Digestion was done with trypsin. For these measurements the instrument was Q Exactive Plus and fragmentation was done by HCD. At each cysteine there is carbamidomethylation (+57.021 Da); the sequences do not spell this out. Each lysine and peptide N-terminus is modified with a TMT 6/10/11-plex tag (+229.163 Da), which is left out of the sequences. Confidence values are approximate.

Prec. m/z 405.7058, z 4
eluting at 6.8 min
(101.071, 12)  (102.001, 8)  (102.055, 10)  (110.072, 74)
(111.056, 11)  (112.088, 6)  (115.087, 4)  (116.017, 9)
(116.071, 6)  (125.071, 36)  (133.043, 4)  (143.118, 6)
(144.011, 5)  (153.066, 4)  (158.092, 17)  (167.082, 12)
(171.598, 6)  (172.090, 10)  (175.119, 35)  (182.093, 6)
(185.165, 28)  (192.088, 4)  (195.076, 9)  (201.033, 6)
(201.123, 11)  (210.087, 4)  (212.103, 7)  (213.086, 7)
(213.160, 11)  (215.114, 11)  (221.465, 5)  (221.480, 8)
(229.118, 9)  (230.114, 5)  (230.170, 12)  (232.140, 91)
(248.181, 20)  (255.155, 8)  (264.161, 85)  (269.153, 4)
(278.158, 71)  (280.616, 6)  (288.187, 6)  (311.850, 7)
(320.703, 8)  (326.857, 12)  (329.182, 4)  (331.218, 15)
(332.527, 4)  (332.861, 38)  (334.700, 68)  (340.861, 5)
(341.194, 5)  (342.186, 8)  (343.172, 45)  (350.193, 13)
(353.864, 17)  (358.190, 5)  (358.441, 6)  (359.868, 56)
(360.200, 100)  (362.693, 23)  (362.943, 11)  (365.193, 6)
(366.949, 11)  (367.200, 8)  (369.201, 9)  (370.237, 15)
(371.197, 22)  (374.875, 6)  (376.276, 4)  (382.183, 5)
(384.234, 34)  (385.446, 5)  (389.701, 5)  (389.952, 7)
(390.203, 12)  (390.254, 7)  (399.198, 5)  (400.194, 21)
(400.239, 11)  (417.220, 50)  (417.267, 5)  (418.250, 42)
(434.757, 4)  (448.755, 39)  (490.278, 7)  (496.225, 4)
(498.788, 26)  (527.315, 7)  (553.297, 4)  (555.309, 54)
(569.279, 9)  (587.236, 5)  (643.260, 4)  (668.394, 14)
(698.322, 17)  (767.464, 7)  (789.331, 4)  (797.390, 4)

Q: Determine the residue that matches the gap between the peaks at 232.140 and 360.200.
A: They sit 128.060 apart, and that matches glutamine (Q) (residue mass 128.059).

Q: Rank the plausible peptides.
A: TSHLVEM[+15.9949]CGQGR
Reliability: probable, 90%

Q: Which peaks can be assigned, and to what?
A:
m/z 101.071: Q immonium
m/z 102.055: E immonium
m/z 110.072: H immonium
m/z 112.088: R-NH3 immonium
m/z 133.043: C(cam) immonium
m/z 158.092: y1-NH3
m/z 172.090: y3-NH3++
m/z 175.119: y1
m/z 185.165: internal-LV-CO
m/z 201.123: internal-VE-CO
m/z 213.160: internal-LV
m/z 215.114: y2-NH3
m/z 229.118: internal-VE
m/z 230.170: intact tag
m/z 232.140: y2
m/z 269.153: b3-H2O++
m/z 278.158: b3++
m/z 280.616: y5-NH3++
m/z 331.218: b1
m/z 334.700: b4++
m/z 342.186: y3-H2O
m/z 343.172: y3-NH3
m/z 360.200: y3
m/z 384.234: b5++
m/z 389.701: parent-CH4SO++++
m/z 389.952: parent-CH4SO++++ isotope
m/z 390.203: parent-CH4SO++++ 2nd isotope
m/z 390.254: a2
m/z 400.194: y4-NH3
m/z 400.239: b2-H2O
m/z 417.220: y4
m/z 418.250: b2
m/z 448.755: b6++
m/z 527.315: a3
m/z 555.309: b3
m/z 668.394: b4
m/z 767.464: b5
m/z 789.331: y7-CH4SO

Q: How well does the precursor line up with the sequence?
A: Compared with the calculated m/z (405.7012), the error amounts to +11.2 ppm.